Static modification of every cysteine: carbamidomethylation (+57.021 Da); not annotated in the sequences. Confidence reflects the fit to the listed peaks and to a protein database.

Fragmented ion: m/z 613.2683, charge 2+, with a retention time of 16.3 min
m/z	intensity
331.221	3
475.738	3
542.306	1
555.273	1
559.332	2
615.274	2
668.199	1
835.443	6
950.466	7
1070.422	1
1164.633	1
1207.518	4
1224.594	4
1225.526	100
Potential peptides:
- CDDFEVERR (prob. 0.99)
Modified residues: only the fixed ones
Explained intensity: 89%
Bonds covered: 4 of 8
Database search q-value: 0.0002
Identified fragments:
331.221	3	y2
475.738	3	y7++
542.306	1	y4-NH3
555.273	1	?
559.332	2	y4
615.274	2	?
668.199	1	?
835.443	6	y6
950.466	7	y7
1070.422	1	?
1164.633	1	?
1207.518	4	?
1224.594	4	?
1225.526	100	prec

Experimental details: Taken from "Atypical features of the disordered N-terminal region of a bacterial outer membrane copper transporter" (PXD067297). This sample is of Caulobacter vibrioides NA1000 origin. The sample: strain: NA1000; medium: PYE. The proteins had been digested by trypsin. Data acquired on timsTOF Pro.